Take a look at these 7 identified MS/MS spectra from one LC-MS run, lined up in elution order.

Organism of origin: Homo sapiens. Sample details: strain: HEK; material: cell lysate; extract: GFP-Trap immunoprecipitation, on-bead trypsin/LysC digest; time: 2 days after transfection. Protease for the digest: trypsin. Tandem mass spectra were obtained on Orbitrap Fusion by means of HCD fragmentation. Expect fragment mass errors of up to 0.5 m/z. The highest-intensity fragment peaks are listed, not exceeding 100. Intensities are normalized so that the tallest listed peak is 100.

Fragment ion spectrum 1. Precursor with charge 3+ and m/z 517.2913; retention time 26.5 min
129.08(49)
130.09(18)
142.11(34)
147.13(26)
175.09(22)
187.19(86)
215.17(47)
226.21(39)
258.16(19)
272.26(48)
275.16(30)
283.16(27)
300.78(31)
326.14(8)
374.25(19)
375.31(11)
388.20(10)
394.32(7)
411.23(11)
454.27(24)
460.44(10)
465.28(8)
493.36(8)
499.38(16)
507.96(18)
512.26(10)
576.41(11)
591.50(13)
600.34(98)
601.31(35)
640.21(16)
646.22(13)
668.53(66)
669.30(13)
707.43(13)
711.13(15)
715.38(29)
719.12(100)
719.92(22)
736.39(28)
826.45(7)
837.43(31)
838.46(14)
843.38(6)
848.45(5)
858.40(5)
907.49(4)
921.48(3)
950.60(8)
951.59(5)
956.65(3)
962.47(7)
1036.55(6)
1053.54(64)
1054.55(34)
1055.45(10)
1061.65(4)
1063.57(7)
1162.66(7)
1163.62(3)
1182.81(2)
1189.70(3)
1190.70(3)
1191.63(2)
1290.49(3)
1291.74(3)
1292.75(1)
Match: ITGPKPLQDPEVQK
Match confidence: confident
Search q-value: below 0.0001
Interpreted peaks: 719.12 (y13++), 600.34 (y5), 187.19 (a2), 668.53 (y12++), 1053.54 (y9), 129.08 (y1-H2O), 272.26 (b3), 215.17 (b2), 601.31 (y5 iso1), 1054.55 (y9 iso1), 300.78 (y5++), 275.16 (y2), 715.38 (y6), 147.13 (y1), 258.16 (y2-NH3), 374.25 (y3), 640.21 (y11++), 591.50 (y10++), 707.43 (b7), 576.41 (b6-H2O), 950.60 (b9), 826.45 (y7-NH3), 843.38 (y7), 1036.55 (y9-NH3), 951.59 (b9 iso1), 956.65 (y8)

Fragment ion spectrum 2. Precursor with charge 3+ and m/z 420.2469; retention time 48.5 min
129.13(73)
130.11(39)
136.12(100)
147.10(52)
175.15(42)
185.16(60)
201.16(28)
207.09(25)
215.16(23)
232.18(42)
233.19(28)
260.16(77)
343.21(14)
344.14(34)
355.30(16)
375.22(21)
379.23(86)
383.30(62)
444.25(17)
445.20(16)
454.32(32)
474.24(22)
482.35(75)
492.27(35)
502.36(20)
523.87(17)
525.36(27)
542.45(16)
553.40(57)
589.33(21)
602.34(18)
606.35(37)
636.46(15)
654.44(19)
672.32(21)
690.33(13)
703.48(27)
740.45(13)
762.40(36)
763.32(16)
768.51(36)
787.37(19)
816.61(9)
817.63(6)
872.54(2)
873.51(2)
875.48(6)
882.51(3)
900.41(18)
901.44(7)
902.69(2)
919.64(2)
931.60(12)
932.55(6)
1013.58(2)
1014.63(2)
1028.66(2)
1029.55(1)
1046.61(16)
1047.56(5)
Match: VLDDLTKVDLK
Match confidence: confident
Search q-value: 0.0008
Interpreted peaks: 260.16 (y2), 129.13 (y1-H2O), 185.16 (a2), 147.10 (y1), 703.48 (y6), 474.24 (y4), 375.22 (y3), 602.34 (y5), 523.87 (y9++), 1046.61 (y9), 343.21 (y6-H2O++), 931.60 (y8), 816.61 (y7), 932.55 (y8 iso1), 817.63 (y7 iso1), 1047.56 (y9 iso1)

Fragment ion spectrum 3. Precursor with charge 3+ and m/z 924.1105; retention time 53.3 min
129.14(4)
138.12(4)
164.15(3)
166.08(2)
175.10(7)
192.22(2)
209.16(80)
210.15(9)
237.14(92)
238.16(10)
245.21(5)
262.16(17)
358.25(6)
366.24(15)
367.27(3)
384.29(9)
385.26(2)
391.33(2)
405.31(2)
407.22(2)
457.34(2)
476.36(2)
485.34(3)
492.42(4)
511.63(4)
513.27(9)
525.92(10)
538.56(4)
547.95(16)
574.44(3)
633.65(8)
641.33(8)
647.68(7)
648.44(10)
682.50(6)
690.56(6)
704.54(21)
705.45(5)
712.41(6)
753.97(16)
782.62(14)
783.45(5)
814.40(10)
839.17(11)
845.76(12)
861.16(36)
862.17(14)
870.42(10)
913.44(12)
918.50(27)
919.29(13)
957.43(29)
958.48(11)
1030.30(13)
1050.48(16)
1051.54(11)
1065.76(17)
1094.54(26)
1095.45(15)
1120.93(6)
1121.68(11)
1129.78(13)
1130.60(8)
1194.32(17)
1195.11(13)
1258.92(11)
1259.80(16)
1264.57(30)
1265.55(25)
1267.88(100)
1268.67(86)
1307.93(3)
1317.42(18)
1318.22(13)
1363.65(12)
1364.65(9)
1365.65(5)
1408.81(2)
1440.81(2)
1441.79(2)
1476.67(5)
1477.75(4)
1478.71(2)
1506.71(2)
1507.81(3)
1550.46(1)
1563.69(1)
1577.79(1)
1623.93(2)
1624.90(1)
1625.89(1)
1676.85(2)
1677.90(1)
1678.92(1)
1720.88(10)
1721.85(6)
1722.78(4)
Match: HVFEQASNHPFLVGLHSCFQTESR
Match confidence: probable
Interpreted peaks: 1267.88 (y22++), 237.14 (b2), 209.16 (a2), 861.16 (y15++), 1264.57 (y11), 957.43 (y8), 918.50 (precursor-H2O+++), 1094.54 (y9), 1265.55 (y11 iso1), 704.54 (b12++), 1317.42 (y23++), 1065.76 (y19++), 262.16 (y2), 1194.32 (y21++), 753.97 (b13++), 547.95 (y9++), 1050.48 (b9), 1095.45 (y9 iso1), 366.24 (b3-H2O), 782.62 (b14++), 1129.78 (y20++), 1030.30 (y18++), 1363.65 (y12), 845.76 (y22+++), 913.44 (b8), 839.17 (b15++), 958.48 (y8 iso1), 1051.54 (b9 iso1), 1720.88 (y15), 525.92 (b9++), 870.42 (y7), 513.27 (b4), 1364.65 (y12 iso1), 384.29 (b3 or y6++), 641.33 (b5), 175.10 (y1), 712.41 (b6), 1721.85 (y15 iso1), 682.50 (y12++), 1476.67 (y13), 245.21 (y2-NH3), 1477.75 (y13 iso1), 367.27 (b3-H2O iso1), 485.34 (a4), 1506.71 (b13), 391.33 (y3), 1676.85 (b15), 1677.90 (b15 iso1), 1563.69 (b14)

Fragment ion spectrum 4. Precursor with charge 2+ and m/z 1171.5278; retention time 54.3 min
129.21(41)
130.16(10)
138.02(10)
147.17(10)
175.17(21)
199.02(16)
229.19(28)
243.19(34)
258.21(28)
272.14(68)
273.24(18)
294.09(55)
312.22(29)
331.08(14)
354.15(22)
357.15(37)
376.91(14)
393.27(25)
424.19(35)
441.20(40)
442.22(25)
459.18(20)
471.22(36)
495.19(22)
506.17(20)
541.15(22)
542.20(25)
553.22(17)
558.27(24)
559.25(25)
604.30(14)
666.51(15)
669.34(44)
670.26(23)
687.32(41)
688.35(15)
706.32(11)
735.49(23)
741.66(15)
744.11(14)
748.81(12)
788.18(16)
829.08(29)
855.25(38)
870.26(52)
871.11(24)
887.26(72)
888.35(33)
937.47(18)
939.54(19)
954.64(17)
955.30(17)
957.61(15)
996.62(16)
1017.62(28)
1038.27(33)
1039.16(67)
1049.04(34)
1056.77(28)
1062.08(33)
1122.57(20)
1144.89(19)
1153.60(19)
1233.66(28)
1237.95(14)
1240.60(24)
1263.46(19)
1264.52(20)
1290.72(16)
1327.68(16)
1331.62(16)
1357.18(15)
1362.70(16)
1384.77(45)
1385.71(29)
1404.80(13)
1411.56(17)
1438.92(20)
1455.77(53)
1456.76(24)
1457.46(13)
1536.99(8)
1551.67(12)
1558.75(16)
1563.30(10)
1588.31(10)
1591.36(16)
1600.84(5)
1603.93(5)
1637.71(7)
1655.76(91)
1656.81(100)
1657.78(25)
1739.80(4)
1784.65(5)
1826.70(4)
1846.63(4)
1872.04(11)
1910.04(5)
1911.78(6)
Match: VEQNSEPCAGSSSESDLQTVFK
Match confidence: probable
Interpreted peaks: 1656.81 (y16 iso1), 1655.76 (y16), 887.26 (b8), 294.09 (y2), 1455.77 (y14), 870.26 (b8-NH3), 1384.77 (y13), 669.34 (b6-H2O), 129.21 (y1-H2O), 687.32 (b6), 357.15 (b3), 471.22 (b4), 888.35 (b8 iso1), 1385.71 (y13 iso1), 229.19 (b2), 393.27 (y3), 1456.76 (y14 iso1), 558.27 (b5), 871.11 (b8-NH3 iso1), 1240.60 (y11), 735.49 (y6), 541.15 (b5-NH3), 1153.60 (y10), 937.47 (y8), 1327.68 (y12), 1558.75 (y15), 688.35 (b6 iso1), 604.30 (y5-H2O), 1872.04 (y18), 147.17 (y1), 1637.71 (y16-H2O), 1784.65 (y17)

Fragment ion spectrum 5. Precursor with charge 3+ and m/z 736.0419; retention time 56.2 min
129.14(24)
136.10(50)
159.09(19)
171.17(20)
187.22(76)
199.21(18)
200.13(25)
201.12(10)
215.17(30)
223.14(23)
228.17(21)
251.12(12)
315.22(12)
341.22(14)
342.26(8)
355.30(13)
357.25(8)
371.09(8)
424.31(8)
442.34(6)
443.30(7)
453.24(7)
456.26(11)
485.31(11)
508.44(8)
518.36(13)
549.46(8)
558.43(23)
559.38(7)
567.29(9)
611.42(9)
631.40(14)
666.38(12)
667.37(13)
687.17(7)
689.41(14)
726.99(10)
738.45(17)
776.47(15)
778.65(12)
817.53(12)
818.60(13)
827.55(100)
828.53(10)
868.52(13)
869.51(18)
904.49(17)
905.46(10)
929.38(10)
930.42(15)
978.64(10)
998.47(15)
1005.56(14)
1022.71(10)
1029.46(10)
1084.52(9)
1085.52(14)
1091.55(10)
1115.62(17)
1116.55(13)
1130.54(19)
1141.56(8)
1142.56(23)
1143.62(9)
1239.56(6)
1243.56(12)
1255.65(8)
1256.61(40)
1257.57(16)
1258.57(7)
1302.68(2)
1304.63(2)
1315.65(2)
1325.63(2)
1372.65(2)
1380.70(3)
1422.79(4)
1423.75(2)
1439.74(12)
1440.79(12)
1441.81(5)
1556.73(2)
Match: YSTTWKPLNPNSWLYHAK
Match confidence: confident
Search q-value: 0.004
Interpreted peaks: 136.10 (Imm-Y), 200.13 (y2-H2O), 129.14 (y1-H2O), 558.43 (y9++), 223.14 (a2), 159.09 (Imm-W), 1115.62 (y9), 904.49 (y7), 631.40 (y5), 1116.55 (y9 iso1), 355.30 (y3), 868.52 (y14-H2O++), 518.36 (y4), 251.12 (b2), 1439.74 (y12), 817.53 (y6), 1440.79 (y12 iso1), 978.64 (y16++), 905.46 (y7 iso1), 1091.55 (b9), 549.46 (y9-H2O++), 453.24 (b4), 1422.79 (y12-NH3), 1372.65 (b12-NH3), 1423.75 (y12-NH3 iso1), 1302.68 (b11)

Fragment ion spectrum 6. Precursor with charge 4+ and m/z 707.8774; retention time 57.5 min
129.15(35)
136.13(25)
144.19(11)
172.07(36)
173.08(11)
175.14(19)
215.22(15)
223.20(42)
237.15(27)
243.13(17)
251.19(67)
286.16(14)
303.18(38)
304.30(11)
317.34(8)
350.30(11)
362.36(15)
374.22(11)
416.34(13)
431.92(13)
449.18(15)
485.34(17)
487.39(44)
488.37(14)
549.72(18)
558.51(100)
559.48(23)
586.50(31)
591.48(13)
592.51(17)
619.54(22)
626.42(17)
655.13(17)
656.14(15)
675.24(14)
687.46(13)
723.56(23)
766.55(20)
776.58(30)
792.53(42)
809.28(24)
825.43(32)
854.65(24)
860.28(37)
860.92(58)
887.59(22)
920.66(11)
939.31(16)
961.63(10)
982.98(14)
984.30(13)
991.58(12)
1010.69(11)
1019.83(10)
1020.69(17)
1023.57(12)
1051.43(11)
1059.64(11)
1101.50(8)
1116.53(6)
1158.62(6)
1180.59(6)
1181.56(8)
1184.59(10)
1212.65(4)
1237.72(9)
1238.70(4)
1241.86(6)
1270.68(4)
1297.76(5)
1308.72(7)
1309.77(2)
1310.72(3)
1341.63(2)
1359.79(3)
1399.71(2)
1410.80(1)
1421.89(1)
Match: HLPDNECIEKVEIAGPGFINVHLRK
Match confidence: probable
Interpreted peaks: 251.19 (b2), 223.20 (a2), 303.18 (y2), 860.28 (y23+++), 129.15 (y1-H2O), 809.28 (b7), 619.54 (y11++), 766.55 (y6), 655.13 (y12++), 286.16 (y2-NH3), 416.34 (y3), 1010.69 (y18++), 1051.43 (b9), 1237.72 (y11), 1308.72 (y12), 1180.59 (y10), 1238.70 (y11 iso1), 1309.77 (y12 iso1), 1341.63 (b24++), 1421.89 (y13)

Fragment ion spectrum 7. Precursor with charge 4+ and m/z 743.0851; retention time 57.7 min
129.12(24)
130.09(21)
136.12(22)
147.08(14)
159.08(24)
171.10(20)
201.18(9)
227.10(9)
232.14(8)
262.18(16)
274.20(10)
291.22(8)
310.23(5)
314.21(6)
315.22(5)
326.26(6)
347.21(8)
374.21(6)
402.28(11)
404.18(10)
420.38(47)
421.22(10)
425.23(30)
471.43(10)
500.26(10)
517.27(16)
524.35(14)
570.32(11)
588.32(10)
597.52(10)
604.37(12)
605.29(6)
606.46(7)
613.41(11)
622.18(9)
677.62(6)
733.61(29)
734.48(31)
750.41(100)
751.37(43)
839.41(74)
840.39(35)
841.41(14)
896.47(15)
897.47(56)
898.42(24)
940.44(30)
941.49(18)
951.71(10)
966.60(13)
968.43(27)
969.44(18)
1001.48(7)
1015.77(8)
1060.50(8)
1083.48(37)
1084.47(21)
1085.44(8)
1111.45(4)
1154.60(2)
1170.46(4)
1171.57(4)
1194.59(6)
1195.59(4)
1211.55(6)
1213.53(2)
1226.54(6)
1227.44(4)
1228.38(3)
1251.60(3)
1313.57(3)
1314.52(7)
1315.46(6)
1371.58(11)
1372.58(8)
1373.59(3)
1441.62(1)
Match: KYDYYYNTDSKESSWVTPESCLYK
Match confidence: probable
Interpreted peaks: 839.41 (y7), 420.38 (y7++), 1083.48 (a8), 840.39 (y7 iso1), 940.44 (y8), 159.08 (Imm-W), 129.12 (y1-H2O), 136.12 (Imm-Y), 941.49 (y8 iso1), 896.47 (b6), 147.08 (y1), 524.35 (b12+++), 613.41 (y5 or y10++), 570.32 (b4), 274.20 (b2-H2O), 1015.77 (b16++), 1226.54 (b9), 310.23 (y2), 1227.44 (b9 iso1), 1111.45 (b8), 1313.57 (b10), 1213.53 (b20-H2O++), 1441.62 (b11)